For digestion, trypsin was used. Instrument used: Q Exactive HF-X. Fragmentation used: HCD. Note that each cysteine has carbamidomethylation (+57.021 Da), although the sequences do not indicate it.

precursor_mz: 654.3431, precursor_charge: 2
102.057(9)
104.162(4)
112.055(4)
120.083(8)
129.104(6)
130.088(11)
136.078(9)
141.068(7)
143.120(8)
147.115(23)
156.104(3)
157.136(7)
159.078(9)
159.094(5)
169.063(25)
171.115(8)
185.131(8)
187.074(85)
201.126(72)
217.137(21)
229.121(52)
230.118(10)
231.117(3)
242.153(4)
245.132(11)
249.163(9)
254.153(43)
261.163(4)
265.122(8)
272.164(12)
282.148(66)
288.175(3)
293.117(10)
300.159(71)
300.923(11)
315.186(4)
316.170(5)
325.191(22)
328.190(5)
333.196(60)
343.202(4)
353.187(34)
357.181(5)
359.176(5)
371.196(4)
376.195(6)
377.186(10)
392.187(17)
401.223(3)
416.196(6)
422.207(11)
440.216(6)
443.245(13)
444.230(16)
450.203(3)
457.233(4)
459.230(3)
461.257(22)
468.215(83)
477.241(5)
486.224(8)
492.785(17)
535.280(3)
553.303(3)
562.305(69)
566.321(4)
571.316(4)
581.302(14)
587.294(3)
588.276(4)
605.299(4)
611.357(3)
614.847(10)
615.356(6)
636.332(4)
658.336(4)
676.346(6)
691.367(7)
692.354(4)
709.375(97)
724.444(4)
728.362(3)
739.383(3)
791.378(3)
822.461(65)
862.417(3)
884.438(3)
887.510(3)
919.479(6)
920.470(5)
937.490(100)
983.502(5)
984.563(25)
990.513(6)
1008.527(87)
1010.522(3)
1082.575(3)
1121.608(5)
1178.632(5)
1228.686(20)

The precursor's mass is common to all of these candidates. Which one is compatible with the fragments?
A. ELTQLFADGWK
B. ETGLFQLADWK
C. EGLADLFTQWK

Option C: EGLADLFTQWK. Matched ions (b and y): 3 for A, 3 for B and 14 for C.

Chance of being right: 99%
Ions assigned: a1 (102.057), immonium F (120.083), y1-H2O (129.104), y1-NH3 (130.088), int GL-CO (143.120), y1 (147.115), int LA-CO (157.136), a2 (159.078), immonium W (159.094), b2-H2O (169.063), int GL (171.115), int LA (185.131), b2 (187.074), int TQ (230.118), int GLA (242.153), int LF (261.163), a3 (272.164), b3-H2O (282.148), b3 (300.159), y2-H2O (315.186), y2-NH3 (316.170), y2 (333.196), a4 (343.202), b4-H2O (353.187), int GLAD (357.181), int FTQ-H2O (359.176), b4 (371.196), int FTQ (377.186), int TQW (416.196), y3-H2O (443.245), y3-NH3 (444.230), y3 (461.257), b5-H2O (468.215), int DLFT (477.241), b5 (486.224), y4 (562.305), b6-H2O (581.302), y5-H2O (691.367), y5-NH3 (692.354), y5 (709.375), y6 (822.461), y7-H2O (919.479), y7-NH3 (920.470), y7 (937.490), y8-H2O (990.513), y8 (1008.527), y9 (1121.608), y10 (1178.632)
Probably mixed in: DIVEYIPFPYLHEVVK, 3+, precursor 654.36. Ions: b2 (229.121), b3 (328.190), b4 (457.233), y5 (611.357), y6 (724.444), y7 (887.510), y8 (984.563), y10 (1228.686)